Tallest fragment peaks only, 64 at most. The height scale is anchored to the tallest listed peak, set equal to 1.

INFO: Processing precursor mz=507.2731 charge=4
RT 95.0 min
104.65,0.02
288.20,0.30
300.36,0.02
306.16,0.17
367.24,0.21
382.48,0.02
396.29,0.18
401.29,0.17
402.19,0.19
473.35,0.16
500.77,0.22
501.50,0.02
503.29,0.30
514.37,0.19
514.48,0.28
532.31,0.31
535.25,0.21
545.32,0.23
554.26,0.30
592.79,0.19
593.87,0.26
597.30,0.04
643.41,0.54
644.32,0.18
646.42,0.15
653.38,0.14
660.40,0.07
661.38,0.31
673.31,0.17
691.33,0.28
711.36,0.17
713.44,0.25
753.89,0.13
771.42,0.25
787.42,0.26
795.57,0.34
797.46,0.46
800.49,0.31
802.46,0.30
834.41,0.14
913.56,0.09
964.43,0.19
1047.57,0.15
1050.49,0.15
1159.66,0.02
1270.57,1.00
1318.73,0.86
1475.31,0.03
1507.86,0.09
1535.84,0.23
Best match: YGPDFKDRYQIELLLR
Posterior probability: 90%
Molecular formula: C94H144N24O26
Calculated mass: 2025.0684 Da
Intensity explained: 31%
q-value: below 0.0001
Protein: Periplakin (PPL, O60437)
Location: 347-362
Taxon: Homo sapiens
Order not shown by the fragments: Y1-D4, F5-K6, D7-Q10, L15-R16
Fragment matches: 288.20 -> y2; 401.29 -> y3; 514.37 -> y4; 643.41 -> y5; 797.46 -> y12++; 1270.57 -> b10; 1318.73 -> y10

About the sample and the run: Origin (species): Homo sapiens. The sample was digested using trypsin. The instrument was timsTOF Pro 2.